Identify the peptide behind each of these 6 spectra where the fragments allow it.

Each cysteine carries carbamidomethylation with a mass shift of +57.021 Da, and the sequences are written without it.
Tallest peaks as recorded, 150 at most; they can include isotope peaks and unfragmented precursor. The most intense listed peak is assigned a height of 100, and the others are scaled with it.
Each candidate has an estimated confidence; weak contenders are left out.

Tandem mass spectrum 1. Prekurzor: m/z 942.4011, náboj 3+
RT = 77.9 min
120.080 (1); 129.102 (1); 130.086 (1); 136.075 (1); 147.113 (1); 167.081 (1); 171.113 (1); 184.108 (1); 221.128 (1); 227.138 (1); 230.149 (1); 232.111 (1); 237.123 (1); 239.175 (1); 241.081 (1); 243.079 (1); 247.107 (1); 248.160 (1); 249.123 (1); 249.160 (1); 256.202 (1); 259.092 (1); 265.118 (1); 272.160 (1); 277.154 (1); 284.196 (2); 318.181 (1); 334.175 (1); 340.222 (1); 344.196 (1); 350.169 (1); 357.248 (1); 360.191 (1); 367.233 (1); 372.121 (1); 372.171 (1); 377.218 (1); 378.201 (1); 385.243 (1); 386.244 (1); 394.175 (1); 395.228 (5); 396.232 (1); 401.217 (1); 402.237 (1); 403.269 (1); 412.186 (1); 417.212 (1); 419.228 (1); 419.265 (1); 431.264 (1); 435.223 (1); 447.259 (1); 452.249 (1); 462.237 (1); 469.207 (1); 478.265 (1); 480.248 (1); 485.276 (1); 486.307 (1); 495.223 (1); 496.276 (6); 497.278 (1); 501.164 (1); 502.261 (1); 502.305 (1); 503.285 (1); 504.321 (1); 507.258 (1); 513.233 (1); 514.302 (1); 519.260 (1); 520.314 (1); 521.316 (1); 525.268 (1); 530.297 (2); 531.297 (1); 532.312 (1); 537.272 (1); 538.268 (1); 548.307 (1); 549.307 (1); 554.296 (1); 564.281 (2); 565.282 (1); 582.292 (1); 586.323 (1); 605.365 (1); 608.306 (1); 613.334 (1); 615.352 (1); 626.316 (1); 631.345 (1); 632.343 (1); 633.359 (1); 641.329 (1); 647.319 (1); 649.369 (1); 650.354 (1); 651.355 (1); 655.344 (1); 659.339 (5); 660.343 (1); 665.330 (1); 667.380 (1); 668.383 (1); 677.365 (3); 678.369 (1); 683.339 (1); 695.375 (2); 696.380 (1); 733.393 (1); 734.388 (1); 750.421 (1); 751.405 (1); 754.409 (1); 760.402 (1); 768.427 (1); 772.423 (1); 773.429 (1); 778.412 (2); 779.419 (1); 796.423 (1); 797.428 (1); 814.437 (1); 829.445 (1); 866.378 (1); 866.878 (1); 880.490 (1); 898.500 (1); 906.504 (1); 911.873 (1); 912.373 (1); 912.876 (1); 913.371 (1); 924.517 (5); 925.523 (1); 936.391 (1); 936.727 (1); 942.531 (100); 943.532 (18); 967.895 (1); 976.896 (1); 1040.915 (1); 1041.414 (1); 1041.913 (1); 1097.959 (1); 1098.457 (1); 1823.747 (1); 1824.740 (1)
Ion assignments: no assignments
Match: unidentified

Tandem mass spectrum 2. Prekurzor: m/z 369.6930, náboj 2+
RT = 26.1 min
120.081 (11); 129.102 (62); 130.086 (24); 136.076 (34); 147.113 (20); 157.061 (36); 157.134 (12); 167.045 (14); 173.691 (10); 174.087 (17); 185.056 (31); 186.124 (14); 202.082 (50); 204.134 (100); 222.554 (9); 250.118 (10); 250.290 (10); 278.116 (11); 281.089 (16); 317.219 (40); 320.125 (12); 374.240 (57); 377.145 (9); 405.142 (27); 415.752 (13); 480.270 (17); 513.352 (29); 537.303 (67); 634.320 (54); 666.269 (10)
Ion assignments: 129.102 (y1-H2O), 130.086 (y1-NH3), 136.076 (Imm-Y), 147.113 (y1), 174.087 (a2), 185.056 (b2-NH3), 186.124 (y2-H2O), 202.082 (b2), 204.134 (y2), 250.118 (internal NY-CO), 278.116 (internal NY), 317.219 (y3), 374.240 (y4), 405.142 (b4-NH3), 537.303 (y5), 634.320 (y6-NH3)
Match: SNYGLGK
Estimated probability: 0.95
Lower-ranked matches: none
Elemental formula: C32H51N9O11
Precursor mass error: +0.9 ppm

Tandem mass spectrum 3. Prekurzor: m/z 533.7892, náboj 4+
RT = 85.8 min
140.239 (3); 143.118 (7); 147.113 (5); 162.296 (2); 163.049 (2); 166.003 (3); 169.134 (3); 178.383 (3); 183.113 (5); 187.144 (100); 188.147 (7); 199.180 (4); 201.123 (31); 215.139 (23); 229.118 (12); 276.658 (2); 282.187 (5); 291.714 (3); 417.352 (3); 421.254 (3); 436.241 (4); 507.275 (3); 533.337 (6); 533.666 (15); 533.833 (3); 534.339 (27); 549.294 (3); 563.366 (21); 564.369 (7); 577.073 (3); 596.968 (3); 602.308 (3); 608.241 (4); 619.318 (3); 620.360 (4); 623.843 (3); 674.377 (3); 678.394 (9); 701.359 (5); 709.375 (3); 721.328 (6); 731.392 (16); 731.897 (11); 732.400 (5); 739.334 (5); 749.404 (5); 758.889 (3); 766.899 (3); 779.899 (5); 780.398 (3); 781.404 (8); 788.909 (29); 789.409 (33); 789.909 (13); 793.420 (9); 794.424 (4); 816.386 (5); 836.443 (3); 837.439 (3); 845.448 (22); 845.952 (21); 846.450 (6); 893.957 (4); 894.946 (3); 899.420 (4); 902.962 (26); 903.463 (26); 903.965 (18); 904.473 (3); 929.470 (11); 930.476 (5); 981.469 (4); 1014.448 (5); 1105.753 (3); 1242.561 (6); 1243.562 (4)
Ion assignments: no assignments
Match: no reliable match

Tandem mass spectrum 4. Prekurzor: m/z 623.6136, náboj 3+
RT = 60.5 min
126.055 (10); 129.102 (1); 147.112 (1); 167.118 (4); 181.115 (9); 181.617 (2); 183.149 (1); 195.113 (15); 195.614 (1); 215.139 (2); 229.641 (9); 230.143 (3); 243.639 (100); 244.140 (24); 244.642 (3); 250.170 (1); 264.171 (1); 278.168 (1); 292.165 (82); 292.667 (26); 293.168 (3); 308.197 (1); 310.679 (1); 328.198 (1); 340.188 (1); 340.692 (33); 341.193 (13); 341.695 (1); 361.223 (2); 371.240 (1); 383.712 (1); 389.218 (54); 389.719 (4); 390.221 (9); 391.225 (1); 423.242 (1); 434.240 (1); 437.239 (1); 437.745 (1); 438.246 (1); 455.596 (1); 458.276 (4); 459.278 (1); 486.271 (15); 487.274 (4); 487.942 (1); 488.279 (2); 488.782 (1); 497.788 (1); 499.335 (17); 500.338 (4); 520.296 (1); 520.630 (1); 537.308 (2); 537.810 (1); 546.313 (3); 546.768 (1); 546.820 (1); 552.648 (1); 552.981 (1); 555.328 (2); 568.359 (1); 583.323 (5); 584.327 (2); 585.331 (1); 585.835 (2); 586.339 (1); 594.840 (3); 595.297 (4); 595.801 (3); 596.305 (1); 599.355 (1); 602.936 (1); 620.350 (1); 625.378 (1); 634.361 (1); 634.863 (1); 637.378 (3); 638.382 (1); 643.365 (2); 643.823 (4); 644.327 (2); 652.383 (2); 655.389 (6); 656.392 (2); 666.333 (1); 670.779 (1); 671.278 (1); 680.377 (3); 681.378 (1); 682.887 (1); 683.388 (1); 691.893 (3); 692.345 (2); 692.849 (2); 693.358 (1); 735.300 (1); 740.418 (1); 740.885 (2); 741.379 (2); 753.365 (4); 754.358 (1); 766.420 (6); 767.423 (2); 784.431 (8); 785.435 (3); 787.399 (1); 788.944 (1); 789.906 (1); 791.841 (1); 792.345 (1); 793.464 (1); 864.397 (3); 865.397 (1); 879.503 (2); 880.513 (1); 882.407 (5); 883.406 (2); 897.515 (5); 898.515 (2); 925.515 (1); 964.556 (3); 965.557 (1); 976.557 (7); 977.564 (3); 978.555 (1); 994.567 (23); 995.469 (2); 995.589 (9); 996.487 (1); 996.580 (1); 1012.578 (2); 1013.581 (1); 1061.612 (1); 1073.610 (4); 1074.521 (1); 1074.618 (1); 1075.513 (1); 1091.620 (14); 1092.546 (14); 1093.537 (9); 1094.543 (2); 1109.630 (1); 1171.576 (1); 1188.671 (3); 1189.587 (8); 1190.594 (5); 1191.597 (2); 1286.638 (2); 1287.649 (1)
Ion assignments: no assignments
Match: unidentified

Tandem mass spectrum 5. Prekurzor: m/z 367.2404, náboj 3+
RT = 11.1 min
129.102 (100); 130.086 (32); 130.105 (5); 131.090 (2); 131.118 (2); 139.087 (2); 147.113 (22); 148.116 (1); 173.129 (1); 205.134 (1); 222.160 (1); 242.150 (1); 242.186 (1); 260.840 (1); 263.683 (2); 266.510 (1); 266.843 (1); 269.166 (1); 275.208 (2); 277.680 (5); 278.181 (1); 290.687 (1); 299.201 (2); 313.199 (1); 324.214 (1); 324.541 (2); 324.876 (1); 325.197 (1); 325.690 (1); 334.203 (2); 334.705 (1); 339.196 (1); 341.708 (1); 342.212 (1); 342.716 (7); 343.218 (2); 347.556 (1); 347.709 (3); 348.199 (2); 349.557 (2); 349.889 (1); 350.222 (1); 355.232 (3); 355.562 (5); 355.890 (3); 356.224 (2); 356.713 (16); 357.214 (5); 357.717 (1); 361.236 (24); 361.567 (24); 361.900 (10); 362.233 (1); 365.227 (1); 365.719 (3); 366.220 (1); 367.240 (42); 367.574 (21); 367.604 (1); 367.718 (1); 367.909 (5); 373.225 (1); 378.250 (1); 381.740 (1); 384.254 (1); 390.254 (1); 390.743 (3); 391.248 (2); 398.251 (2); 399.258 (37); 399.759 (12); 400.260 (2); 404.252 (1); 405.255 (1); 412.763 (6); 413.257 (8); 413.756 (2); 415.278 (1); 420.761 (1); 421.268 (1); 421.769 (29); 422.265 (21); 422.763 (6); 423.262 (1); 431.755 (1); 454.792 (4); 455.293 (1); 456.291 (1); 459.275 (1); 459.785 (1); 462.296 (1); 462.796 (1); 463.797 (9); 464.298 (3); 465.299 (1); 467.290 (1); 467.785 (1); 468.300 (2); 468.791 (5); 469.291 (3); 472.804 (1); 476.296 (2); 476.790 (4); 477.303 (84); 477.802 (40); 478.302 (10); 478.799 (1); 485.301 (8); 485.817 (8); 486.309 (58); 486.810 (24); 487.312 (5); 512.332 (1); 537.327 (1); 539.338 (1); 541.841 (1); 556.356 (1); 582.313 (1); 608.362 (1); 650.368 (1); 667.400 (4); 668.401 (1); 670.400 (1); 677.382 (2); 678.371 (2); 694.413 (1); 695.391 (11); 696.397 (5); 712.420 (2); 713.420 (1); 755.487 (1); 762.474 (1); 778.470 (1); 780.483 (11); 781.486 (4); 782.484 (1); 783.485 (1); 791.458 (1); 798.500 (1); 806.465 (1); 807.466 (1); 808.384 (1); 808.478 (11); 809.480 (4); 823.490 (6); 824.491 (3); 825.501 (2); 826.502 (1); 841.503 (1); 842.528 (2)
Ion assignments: 129.102 (y1-H2O), 130.086 (y1-NH3), 130.105 (y1-H2O iso1), 131.090 (y1-NH3 iso1), 147.113 (y1), 148.116 (y1 iso1), 242.150 (b2), 242.186 (internal IK), 269.166 (b4-NH3(2+)), 275.208 (y2), 277.680 (b4(2+)), 278.181 (b4(2+) iso1), 313.199 (b5(2+)), 347.709 (b6-H2O(2+)), 348.199 (b6-NH3(2+)), 356.713 (b6(2+)), 357.214 (b6(2+) iso1), 357.717 (b6(2+) iso2), 361.236 (prec-H2O(3+)), 361.567 (prec-NH3(3+)), 361.900 (prec-NH3(3+) iso1), 362.233 (prec-NH3(3+) iso2), 367.240 (prec(3+)), 367.574 (prec(3+) iso1), 367.909 (prec(3+) iso2), 398.251 (b3), 404.252 (b7-H2O(2+)), 413.257 (b7(2+)), 413.756 (b7(2+) iso1), 421.268 (y7-NH3(2+)), 468.300 (b8-H2O(2+)), 468.791 (b8-NH3(2+)), 469.291 (b8-NH3(2+) iso1), 477.303 (b8(2+)), 477.802 (b8(2+) iso1), 478.302 (b8(2+) iso2), 478.799 (b8(2+) iso3), 485.301 (y8-NH3(2+)), 537.327 (b4-NH3), 608.362 (b5-NH3), 694.413 (b6-H2O), 695.391 (b6-NH3), 696.397 (b6-NH3 iso1), 712.420 (b6), 713.420 (b6 iso1), 808.478 (b7-NH3), 809.480 (b7-NH3 iso1)
Match: IQRRASIKK
Estimated probability: 0.95
Lower-ranked matches: none
Elemental formula: C47H90N18O12
Precursor mass error: +0.7 ppm

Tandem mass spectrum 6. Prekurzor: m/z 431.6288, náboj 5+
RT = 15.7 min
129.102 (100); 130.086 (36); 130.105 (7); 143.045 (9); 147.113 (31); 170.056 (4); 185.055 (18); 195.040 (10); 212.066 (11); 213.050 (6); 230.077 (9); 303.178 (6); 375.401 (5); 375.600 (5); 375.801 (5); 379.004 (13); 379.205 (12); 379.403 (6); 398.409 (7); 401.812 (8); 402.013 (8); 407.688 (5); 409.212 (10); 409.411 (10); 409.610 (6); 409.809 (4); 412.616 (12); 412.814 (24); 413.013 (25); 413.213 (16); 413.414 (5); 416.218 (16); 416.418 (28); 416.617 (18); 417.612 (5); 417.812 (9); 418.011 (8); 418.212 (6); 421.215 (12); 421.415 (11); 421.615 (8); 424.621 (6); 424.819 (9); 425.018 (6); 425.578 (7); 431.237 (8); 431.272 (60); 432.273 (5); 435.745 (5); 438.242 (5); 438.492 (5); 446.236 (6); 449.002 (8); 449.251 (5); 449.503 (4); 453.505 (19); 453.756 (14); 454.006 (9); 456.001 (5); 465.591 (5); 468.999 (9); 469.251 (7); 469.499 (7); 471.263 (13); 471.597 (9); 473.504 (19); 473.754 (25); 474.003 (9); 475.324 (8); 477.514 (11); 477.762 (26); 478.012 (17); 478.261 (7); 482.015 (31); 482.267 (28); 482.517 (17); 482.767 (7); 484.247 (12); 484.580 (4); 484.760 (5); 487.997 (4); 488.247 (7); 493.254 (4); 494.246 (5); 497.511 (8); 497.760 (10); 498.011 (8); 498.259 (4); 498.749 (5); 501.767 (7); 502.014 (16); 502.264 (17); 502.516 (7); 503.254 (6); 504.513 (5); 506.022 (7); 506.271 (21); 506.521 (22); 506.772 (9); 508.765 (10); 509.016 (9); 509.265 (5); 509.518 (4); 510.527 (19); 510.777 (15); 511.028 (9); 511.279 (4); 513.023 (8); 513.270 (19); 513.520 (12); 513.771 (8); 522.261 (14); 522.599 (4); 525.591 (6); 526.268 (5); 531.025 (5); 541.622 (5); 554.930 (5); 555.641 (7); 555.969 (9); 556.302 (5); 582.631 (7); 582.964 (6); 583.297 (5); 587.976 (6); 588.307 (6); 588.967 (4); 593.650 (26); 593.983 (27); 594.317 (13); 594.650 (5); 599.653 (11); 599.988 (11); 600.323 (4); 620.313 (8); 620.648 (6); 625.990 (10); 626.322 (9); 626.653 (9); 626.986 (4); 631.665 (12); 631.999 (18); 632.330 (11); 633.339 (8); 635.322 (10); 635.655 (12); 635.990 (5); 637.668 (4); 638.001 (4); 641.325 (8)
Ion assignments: no assignments
Match: not identified

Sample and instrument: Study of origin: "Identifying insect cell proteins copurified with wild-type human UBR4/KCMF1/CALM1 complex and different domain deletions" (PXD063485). Sample origin: Trichoplusia ni. Recorded for this sample: strain: High Five cells; material: purified recombinant human UBR4/KCMF1/CALM1 complex with copurified insect proteins; extract: HisTrap affinity and size-exclusion purification. Proteolytic enzyme: trypsin. Recorded with HCD fragmentation (instrument: Orbitrap Exploris 480).